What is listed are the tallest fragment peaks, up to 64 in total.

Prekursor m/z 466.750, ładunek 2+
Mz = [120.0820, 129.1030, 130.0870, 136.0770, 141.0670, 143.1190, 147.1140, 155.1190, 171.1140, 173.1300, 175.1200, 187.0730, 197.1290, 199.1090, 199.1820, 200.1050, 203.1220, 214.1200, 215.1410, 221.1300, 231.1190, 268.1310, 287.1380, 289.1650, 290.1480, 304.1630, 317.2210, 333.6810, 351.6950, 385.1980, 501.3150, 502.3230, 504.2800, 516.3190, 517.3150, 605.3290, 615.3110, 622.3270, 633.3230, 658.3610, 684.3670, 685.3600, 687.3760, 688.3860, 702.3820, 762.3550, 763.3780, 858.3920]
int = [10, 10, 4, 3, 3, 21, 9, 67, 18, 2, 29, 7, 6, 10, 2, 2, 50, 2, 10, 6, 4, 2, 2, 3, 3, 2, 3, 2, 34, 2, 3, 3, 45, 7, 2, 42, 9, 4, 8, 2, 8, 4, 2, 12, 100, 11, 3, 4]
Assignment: VMPTSLER
Probability correct: 99%
Formula: C39H69N11O13S
Explained intensity: 58%
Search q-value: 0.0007
Neutral mass: 931.485 Da
Marked peaks:
y6+ 702.3820
a2+ 203.1220
y4+ 504.2800
y5+ 605.3290
y6++ 351.6950
y1+ 175.1200
int PT-CO 171.1140
int PT 199.1090
y6-H2O+ 684.3670
y6-NH3+ 685.3600
b2+ 231.1190
y2+ 304.1630
y2-NH3+ 287.1380

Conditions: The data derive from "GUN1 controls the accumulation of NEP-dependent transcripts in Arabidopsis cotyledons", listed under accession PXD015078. In terms of species, the sample is from Arabidopsis thaliana. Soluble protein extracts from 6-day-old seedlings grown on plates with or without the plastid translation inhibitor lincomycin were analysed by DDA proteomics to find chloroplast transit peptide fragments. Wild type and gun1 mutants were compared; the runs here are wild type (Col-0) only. Experimental condition: strain: Col-0; genotype: wild type; material: seedlings (cotyledons); treatment: lincomycin; time: 6 days after sowing; extract: soluble protein fraction. Proteins were proteolysed with trypsin. Source instrument: Q Exactive.